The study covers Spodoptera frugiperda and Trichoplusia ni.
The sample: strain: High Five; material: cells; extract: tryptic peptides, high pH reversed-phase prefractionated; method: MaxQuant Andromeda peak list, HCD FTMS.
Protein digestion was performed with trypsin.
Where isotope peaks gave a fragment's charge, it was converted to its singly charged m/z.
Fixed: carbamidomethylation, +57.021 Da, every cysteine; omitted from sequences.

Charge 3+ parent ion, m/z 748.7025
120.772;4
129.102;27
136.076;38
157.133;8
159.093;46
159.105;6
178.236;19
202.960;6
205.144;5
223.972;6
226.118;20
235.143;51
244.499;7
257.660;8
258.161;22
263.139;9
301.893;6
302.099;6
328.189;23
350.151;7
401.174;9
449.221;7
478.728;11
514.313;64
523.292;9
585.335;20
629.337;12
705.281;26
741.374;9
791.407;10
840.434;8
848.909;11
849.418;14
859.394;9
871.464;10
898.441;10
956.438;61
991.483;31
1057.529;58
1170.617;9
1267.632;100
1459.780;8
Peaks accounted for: [(514.313, "y4"), (257.660, "y4^2"), (629.337, "y5 +D"), (859.394, "y7 +DD"), (956.438, "y8 +P"), (478.728, "y8^2"), (1267.632, "y11 +PTL"), (791.407, "y14^2 +ADK"), (848.909, "y15^2 +D"), (898.441, "y16^2 +V"), (991.483, "y17^2 +W"), (263.139, "b2 +VY"), (449.221, "b3 +W"), (129.102, "y1-18"), (235.143, "a2"), (302.099, "internal DAD"), (350.151, "internal YW"), (136.076, "Y immonium"), (159.093, "W immonium")]
Suggested sequence: VYWVDADKPTLPDDDPNRK (firm)
Modified residues: none
Molecular formula: C100H150N26O33
Monoisotopic mass: 2243.0859 Da
Intensity explained: 62%
Bonds covered: 9 of 18
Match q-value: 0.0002
Organism: Trichoplusia ni
Residues the ladder does not order: V1-Y2, A6-K8, P9-L11, P16-K19